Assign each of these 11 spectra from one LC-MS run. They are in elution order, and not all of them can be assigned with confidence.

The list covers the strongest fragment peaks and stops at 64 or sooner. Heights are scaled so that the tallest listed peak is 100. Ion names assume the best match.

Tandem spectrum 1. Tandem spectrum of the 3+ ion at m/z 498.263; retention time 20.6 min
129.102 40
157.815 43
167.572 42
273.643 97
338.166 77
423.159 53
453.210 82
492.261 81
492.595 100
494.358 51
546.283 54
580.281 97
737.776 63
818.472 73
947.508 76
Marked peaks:
| m/z | ion |
|---|---|
| 492.60 | precursor-NH3 3+ |
| 273.64 | b5 2+ |
| 453.21 | b8 2+ |
| 492.26 | precursor-H2O 3+ |
| 338.17 | b6 2+ |
| 947.51 | y9 |
| 818.47 | y8 |
| 546.28 | b5 |
| 129.10 | y1-H2O |
Assignment: HGTIHETEIASVAK, 0.60

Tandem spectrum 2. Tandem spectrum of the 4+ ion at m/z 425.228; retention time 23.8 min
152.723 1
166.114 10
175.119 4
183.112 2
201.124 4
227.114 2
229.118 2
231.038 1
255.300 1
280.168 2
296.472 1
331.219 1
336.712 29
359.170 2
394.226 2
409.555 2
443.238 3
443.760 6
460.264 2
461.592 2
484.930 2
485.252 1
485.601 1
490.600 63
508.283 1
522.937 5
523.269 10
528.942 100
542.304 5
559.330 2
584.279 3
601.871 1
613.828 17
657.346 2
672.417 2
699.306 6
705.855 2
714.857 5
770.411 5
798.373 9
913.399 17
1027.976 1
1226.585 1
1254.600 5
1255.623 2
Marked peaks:
| m/z | ion |
|---|---|
| 528.94 | y13 3+ |
| 490.60 | y12 3+ |
| 336.71 | y5 2+ |
| 613.83 | y10 2+ |
| 166.11 | y2 2+ |
| 443.76 | y7 2+ |
| 542.30 | y4-NH3 |
| 770.41 | y6-NH3 |
| 201.12 | a2 |
| 175.12 | y1 |
| 443.24 | y3-NH3 |
| 229.12 | b2 |
| 394.23 | y6 2+ |
| 559.33 | y4 |
| 461.59 | y11 3+ |
| 409.56 | y10 3+ |
| 460.26 | y3 |
| 280.17 | y4 2+ |
| 359.17 | int DSR |
| 672.42 | y5 |
| 331.22 | y2 |
| 508.28 | y8 2+ |
Assignment: IDSRPNEVDIVERR, 0.99

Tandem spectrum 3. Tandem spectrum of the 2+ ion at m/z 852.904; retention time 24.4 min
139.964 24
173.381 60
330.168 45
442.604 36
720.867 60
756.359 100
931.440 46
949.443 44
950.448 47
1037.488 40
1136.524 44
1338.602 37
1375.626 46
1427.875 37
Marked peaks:
| m/z | ion |
|---|---|
| 756.36 | y7 |
| 950.45 | b10 M+1 |
| 1375.63 | b14 |
| 931.44 | b10-H2O |
| 330.17 | y3 |
| 949.44 | b10 |
Assignment: APAQTGQASHPPMTPVD, 0.60

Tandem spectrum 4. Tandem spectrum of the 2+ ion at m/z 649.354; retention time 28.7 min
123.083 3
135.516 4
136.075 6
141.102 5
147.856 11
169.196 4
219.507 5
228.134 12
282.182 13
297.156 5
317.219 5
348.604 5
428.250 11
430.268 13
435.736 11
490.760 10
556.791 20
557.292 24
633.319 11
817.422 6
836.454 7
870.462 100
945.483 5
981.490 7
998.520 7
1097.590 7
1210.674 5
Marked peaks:
| m/z | ion |
|---|---|
| 870.46 | y8 |
| 430.27 | y4 |
| 282.18 | b3-H2O |
| 228.13 | int VQ |
| 428.25 | b4 |
| 435.74 | y8 2+ |
| 490.76 | y9-H2O 2+ |
| 981.49 | y9-NH3 |
| 998.52 | y9 |
| 1097.59 | y10 |
Assignment: LSVQPLDDPVSK, 0.90

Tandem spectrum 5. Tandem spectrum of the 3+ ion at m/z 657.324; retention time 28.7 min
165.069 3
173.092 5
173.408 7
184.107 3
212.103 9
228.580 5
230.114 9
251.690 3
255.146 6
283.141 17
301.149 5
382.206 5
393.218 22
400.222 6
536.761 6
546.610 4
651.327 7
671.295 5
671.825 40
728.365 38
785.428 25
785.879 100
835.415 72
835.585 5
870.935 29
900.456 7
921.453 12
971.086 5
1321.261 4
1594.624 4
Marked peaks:
| m/z | ion |
|---|---|
| 785.88 | y14 2+ |
| 835.42 | y15 2+ |
| 671.83 | y12 2+ |
| 728.37 | y13 2+ |
| 870.94 | y16 2+ |
| 785.43 | y6 |
| 393.22 | y6 2+ |
| 283.14 | b4-H2O |
| 921.45 | y17 2+ |
| 212.10 | b3-H2O |
| 230.11 | b3 |
| 651.33 | precursor-H2O 3+ |
| 900.46 | y7 |
| 536.76 | y9 2+ |
| 400.22 | b5 |
| 301.15 | b4 |
| 382.21 | b5-H2O |
| 173.09 | int AT |
Assignment: GATAVDLGNVGDDPDEIRR, 0.99

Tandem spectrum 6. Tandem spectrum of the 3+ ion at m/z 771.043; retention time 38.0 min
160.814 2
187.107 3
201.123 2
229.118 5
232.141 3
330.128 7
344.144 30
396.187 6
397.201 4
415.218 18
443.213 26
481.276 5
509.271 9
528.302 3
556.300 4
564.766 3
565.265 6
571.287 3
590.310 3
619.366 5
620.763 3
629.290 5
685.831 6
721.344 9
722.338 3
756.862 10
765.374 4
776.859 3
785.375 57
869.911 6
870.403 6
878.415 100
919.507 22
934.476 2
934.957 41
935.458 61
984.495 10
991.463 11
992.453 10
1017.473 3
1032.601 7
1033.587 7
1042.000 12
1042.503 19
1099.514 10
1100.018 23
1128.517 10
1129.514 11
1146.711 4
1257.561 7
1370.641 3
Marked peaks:
| m/z | ion |
|---|---|
| 878.42 | y16 2+ |
| 935.46 | y17 2+ M+1 |
| 785.38 | y15 2+ |
| 934.96 | y17 2+ |
| 344.14 | b3 |
| 443.21 | b4 |
| 1100.02 | y20 2+ M+1 |
| 1042.50 | y19 2+ M+1 |
| 415.22 | a4 |
| 1042.00 | y19 2+ |
| 991.46 | y9 |
| 1129.51 | y10 M+1 |
| 1128.52 | y10 |
| 1099.51 | y20 2+ |
| 756.86 | y14 2+ |
| 984.50 | y18 2+ |
| 721.34 | y13 2+ |
| 330.13 | int DDV |
| 1257.56 | y11 |
| 869.91 | y16-NH3 2+ |
| 685.83 | y12 2+ |
| 629.29 | y11 2+ |
| 229.12 | b2 |
| 556.30 | b5 |
| 765.37 | precursor-NH3 3+ |
| 528.30 | a5 |
| 564.77 | y10 2+ |
| 1370.64 | y12 |
| 232.14 | y2 |
| 620.76 | y11-NH3 2+ |
| 776.86 | y15-NH3 2+ |
| 590.31 | y5 |
| 201.12 | a2 |
Assignment: IDDVIWGAALQ[+0.9840]HGEQSMNLGR, 0.90; else IDDVIWGAALQHGEQ[+0.9840]SMNLGR, 0.10

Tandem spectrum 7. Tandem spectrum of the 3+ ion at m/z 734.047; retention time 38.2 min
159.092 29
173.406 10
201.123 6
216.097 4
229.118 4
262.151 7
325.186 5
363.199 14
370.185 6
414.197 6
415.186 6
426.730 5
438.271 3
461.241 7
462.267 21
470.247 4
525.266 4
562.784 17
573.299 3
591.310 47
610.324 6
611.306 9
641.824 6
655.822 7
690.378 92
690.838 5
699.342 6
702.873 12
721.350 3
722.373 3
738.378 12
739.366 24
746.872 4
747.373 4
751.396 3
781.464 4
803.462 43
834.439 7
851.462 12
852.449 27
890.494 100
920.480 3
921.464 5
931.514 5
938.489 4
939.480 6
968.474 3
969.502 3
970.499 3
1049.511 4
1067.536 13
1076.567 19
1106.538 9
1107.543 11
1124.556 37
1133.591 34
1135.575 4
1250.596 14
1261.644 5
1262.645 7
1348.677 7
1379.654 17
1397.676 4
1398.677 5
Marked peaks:
| m/z | ion |
|---|---|
| 890.49 | y8 |
| 690.38 | y6 |
| 591.31 | y5 |
| 803.46 | y7 |
| 1124.56 | b11 |
| 1133.59 | y10 |
| 159.09 | Imm-W |
| 852.45 | b8 |
| 739.37 | b7 |
| 462.27 | y4 |
| 1076.57 | y9 |
| 1379.65 | b13-H2O |
| 363.20 | y3 |
| 1067.54 | b10 |
| 1107.54 | b11-NH3 |
| 1106.54 | b11-H2O |
| 611.31 | b6 |
| 262.15 | y2 |
| 1262.65 | y11 M+1 |
| 834.44 | b8-H2O |
| 1348.68 | y12 |
| 939.48 | b9 |
| 415.19 | b4 |
| 201.12 | int IS |
| 1261.64 | y11 |
| 921.46 | b9-H2O |
| 1398.68 | b13 M+1 |
| 325.19 | int PVQ |
| 229.12 | int VE |
| 1049.51 | b10-H2O |
| 1397.68 | b13 |
| 216.10 | int SQ |
| 721.35 | b7-H2O |
| 573.30 | y5-H2O |
| 438.27 | int PVQI |
| 722.37 | y13-H2O 2+ |
Assignment: TPSQ[+0.9840]PVQISQGWSIVEVTSR, 0.50; else TPSQPVQ[+0.9840]ISQGWSIVEVTSR, 0.45

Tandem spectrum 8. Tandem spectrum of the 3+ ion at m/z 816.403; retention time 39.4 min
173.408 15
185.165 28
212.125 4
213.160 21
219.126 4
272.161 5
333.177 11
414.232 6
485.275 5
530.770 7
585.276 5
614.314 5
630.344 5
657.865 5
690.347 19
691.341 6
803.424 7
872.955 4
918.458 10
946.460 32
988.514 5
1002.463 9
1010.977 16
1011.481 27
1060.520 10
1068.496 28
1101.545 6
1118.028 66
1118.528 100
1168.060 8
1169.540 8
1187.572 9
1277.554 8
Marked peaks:
| m/z | ion |
|---|---|
| 1118.53 | y19 2+ M+1 |
| 1118.03 | y19 2+ |
| 946.46 | y16 2+ |
| 1068.50 | y18 2+ |
| 185.17 | a2 |
| 1011.48 | y17 2+ M+1 |
| 213.16 | b2 |
| 690.35 | y6 |
| 1010.98 | y17 2+ |
| 918.46 | y8 |
| 1002.46 | y17-NH3 2+ |
| 803.42 | y7 |
Assignment: LVVDEPERLFDSEDLGELTN[+0.9840]R, 0.80

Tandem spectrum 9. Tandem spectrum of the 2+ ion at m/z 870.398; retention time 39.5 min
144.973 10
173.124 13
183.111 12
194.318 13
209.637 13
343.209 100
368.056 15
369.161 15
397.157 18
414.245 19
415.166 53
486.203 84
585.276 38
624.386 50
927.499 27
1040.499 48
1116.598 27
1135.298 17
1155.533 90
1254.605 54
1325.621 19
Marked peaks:
| m/z | ion |
|---|---|
| 343.21 | y3 |
| 1155.53 | y11 |
| 486.20 | b5 |
| 1254.61 | y12 |
| 415.17 | b4 |
| 624.39 | y6 |
| 1040.50 | y10 |
| 585.28 | b6 |
| 414.25 | y4 |
| 1325.62 | y13 |
| 397.16 | b4-H2O |
Assignment: C[+39.9949]ASLAVDGDEDPLAPAR, 0.35

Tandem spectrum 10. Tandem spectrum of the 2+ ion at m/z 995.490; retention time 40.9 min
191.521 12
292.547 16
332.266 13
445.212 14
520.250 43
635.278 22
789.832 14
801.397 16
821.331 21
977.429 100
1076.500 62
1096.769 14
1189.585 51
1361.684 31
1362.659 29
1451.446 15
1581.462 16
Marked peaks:
| m/z | ion |
|---|---|
| 977.43 | y11 |
| 1076.50 | y12 |
| 1189.59 | y13 |
| 520.25 | y6 |
| 1361.68 | y15 |
| 635.28 | y7 |
| 821.33 | y9 |
| 801.40 | b8 |
| 445.21 | y5-H2O |
Assignment: TIADEVTAIVGVADN[+0.9840]GGSSGR, 0.90

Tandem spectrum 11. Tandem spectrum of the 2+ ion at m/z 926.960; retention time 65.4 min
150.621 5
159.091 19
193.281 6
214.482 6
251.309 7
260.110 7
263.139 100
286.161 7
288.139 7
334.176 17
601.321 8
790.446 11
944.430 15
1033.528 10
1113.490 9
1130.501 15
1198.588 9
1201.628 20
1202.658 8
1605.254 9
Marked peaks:
| m/z | ion |
|---|---|
| 263.14 | y2 |
| 159.09 | Imm-W |
| 334.18 | y3 |
| 944.43 | b9 |
| 1130.50 | b10 |
| 1113.49 | b10-NH3 |
Assignment: QITSDAVNDWLYIAPF, 0.90

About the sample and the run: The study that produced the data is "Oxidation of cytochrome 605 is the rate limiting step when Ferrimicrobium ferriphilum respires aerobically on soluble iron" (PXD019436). In terms of species, the sample is from Ferrimicrobium acidiphilum DSM 19497. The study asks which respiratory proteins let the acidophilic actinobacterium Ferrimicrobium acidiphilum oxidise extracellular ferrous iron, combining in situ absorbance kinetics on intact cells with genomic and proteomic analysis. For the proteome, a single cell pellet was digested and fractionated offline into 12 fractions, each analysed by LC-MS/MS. Sample conditions: strain: DSM 19497; material: cells. Proteolysis was carried out with trypsin. MS instrument: Orbitrap Fusion | fragmentation: HCD.